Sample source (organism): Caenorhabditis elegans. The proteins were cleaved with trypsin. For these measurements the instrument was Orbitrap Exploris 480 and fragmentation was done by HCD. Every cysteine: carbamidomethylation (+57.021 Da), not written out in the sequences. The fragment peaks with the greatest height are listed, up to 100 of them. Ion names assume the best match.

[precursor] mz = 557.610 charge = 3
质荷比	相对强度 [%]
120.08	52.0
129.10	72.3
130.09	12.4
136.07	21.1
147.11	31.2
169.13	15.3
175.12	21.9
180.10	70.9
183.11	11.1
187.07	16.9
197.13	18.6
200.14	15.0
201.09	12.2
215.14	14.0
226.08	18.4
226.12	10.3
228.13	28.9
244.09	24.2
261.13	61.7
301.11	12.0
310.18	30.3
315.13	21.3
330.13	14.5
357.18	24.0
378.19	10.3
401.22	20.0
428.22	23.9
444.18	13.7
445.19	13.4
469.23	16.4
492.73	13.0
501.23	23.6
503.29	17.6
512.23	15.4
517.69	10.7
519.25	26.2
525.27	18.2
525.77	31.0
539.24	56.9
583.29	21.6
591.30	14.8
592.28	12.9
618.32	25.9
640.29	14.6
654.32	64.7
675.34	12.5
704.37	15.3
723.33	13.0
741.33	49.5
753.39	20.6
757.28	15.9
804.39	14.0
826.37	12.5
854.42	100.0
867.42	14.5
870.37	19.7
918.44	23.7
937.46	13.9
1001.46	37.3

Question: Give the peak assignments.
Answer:
y1	147.11
y2	310.18
y4	583.29
y5	654.32
y6	753.39
b4	519.25
b5	618.32
b6	675.34
b7	804.39
b8	918.44
y1-18	129.10
y1-17	130.09
b2-17	226.12
internal GEN	301.11
Imm-F	120.08
Imm-Y	136.07

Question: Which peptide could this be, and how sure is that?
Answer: KNFEVGENVACIYK - 0.99

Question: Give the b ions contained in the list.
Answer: b4, b5, b6, b7 and b8.

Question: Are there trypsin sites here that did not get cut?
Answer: Cleavage was missed after K1, for a total of 1.

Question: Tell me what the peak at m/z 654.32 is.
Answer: What appears at m/z 654.32 is y5, namely the last 5 residues (ACIYK), charge 1+.